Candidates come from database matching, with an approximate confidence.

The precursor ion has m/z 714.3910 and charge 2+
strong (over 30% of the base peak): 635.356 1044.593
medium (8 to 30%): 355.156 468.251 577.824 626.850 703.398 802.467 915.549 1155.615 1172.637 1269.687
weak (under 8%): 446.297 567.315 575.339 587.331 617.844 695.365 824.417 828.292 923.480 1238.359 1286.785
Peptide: SAPQELVQEVLSK
Posterior probability: 99%
PTMs: none; Monoisotopic mass: 1426.7668 Da; Mass error: +0.5 ppm; Matched intensity: 67%; Backbone bonds with an ion: 7 of 12; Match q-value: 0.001; Observed mass: 1426.767 Da; Cleavage: one end was not made by the enzyme; Residues whose order the peaks leave open: S1-A2, P3-Q4, V10-K13
Peak annotations: 446.297 = y(4), 567.315 = int(PQELV), 575.339 = y(5), 577.824 = y(10)-H2O^2, 635.356 = y(11)^2, 703.398 = y(6), 802.467 = y(7), 915.549 = y(8), 1044.593 = y(9), 1155.615 = y(10)-NH3

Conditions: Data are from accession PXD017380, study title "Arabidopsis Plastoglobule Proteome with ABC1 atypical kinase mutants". Sample: Arabidopsis thaliana. Recorded for this sample: strain: Col-0; time: 2.5 weeks growth; medium: soil, 16 hour photoperiod. Cleavage enzyme: trypsin. Acquired on Q Exactive.